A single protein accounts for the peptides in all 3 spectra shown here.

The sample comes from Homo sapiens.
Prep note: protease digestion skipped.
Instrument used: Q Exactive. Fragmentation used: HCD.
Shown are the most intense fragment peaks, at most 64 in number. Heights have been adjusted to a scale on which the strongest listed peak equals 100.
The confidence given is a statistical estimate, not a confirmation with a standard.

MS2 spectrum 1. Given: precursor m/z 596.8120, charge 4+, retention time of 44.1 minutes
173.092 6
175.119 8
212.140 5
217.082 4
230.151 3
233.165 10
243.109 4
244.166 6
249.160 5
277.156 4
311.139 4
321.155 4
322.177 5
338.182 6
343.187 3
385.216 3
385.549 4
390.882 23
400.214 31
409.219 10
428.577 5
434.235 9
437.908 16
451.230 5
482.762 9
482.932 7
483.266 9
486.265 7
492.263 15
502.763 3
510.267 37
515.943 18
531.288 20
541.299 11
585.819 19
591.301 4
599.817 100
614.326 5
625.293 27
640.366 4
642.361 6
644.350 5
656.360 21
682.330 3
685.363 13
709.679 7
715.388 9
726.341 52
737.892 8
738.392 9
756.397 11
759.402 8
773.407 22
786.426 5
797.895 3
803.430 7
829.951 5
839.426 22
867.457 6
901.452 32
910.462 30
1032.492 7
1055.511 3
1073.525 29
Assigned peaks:
  173.092 int. TA
  175.119 y1
  217.082 int. TD
  249.160 int. IY-CO
  277.156 int. IY
  321.155 y2-NH3
  322.177 b8+++
  338.182 y2
  400.214 b10+++
  409.219 y3
  434.235 b7++
  437.908 b11+++
  482.762 b8++
  483.266 b8++ M+1
  492.263 b12+++
  510.267 y4
  515.943 b13+++
  531.288 b9++
  591.301 b10-NH3++
  599.817 b10++
  625.293 y5
  656.360 b11++
  726.341 y6
  737.892 b12++
  738.392 b12++ M+1
  773.407 b13++
  829.951 b14++
  839.426 y7
  867.457 b7
  910.462 y8
  1055.511 y9-H2O
  1073.525 y9
Best candidate: GKKRHEMPPHIYAITDTAYR (confidence 99%)

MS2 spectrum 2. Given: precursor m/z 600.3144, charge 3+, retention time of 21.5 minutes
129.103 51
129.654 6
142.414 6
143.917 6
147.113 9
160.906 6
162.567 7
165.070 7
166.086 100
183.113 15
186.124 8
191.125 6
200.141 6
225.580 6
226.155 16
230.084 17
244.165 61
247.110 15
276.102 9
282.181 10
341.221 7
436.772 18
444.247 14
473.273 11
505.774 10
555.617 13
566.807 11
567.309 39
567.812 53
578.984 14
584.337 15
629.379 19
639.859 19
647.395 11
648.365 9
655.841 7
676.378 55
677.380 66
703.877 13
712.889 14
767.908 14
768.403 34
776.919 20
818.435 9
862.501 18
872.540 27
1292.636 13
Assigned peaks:
  129.103 y1-H2O
  147.113 y1
  183.113 b2-CH4SO
  226.155 y2-H2O
  244.165 y2
  247.110 b2
  436.772 y7++
  578.984 prec-CH4SO+++
  584.337 y10++
  629.379 int. PKFQK
  639.859 y11-NH3++
  647.395 y5
  648.365 y11++
  703.877 y12-H2O++
  712.889 y12++
  767.908 y13-H2O++
  768.403 y13-NH3++
  776.919 y13++
  872.540 y7
Best candidate: VM[+15.9949]QEQGTHPKFQKPK (confidence 99%)

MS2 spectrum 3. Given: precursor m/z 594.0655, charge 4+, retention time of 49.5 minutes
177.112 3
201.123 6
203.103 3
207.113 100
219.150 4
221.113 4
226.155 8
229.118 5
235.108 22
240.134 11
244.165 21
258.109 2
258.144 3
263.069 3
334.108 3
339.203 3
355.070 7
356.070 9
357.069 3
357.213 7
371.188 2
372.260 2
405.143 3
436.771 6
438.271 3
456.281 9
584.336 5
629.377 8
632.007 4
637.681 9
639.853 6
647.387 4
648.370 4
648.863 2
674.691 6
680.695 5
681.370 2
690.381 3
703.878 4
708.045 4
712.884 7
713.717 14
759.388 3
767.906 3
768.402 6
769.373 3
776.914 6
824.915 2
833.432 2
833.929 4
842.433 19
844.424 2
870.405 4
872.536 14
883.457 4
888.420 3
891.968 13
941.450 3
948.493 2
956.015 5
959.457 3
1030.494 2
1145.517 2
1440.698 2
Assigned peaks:
  201.123 int. VE-CO
  207.113 a2
  226.155 y2-H2O
  229.118 int. VE
  235.108 b2
  240.134 int. EK-H2O
  244.165 y2
  258.109 int. QE
  258.144 int. EK
  339.203 int. VEK-H2O
  357.213 int. VEK
  372.260 y3
  436.771 y7++
  456.281 int. VEKV
  584.336 y10++
  629.377 int. PKFQK
  637.681 y16+++
  639.853 y11-NH3++
  647.387 y5
  648.370 y11++
  680.695 y17+++
  690.381 b6
  703.878 y12-H2O++
  712.884 y12++
  713.717 y18+++
  767.906 y13-H2O++
  768.402 y13-NH3++
  776.914 y13++
  833.432 y14-H2O++
  833.929 y14-NH3++
  842.433 y14++
  872.536 y7
  883.457 y15-NH3++
  891.968 y15++
  956.015 y16++
Best candidate: SFVEKVMQEQGTHPKFQKPK (confidence 99%)

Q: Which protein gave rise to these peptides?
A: Myosin-9 (MYH9, P35579).